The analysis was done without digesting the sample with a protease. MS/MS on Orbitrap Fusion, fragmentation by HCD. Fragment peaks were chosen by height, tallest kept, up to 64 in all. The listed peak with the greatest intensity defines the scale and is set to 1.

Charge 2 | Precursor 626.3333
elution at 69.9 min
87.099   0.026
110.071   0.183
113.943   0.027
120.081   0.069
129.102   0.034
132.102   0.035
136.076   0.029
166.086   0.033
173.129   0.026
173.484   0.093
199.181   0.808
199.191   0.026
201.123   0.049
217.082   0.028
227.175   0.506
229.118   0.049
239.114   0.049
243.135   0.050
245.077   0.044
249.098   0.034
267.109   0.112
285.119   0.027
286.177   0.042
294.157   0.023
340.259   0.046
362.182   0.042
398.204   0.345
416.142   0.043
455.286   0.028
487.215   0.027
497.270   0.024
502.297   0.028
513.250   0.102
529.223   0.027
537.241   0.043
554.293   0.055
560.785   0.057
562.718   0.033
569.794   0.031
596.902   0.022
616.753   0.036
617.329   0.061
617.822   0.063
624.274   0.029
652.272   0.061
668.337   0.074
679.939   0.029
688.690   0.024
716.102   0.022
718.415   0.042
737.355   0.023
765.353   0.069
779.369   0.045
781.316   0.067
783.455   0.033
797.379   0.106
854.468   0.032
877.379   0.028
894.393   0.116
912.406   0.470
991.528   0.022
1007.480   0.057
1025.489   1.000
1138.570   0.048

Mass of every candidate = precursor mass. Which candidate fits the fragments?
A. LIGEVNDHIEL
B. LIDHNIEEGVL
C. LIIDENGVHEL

Best fit: C
The matched b and y ions number 8 for A, 7 for B and 17 for C.

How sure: 99%
Explained peaks:
imm(H) 110.07
y1 132.10
a2 199.18
int. ID-CO 201.12
int. DE-CO 217.08
b2 227.18
int. ID 229.12
int. HE-CO 239.11
y2-H2O 243.14
int. DE 245.08
int. HE-H2O 249.10
int. HE 267.11
int. GVH 294.16
b3 340.26
y3 398.20
int. DENG 416.14
b4 455.29
y4 497.27
y9++ 513.25
y5 554.29
b10++ 560.79
y10++ 569.79
precursor-H2O++ 617.33
precursor-NH3++ 617.82
y6 668.34
y7-H2O 779.37
y7 797.38
b8 854.47
y8-H2O 894.39
y8 912.41
b9 991.53
y9-H2O 1007.48
y9 1025.49
y10 1138.57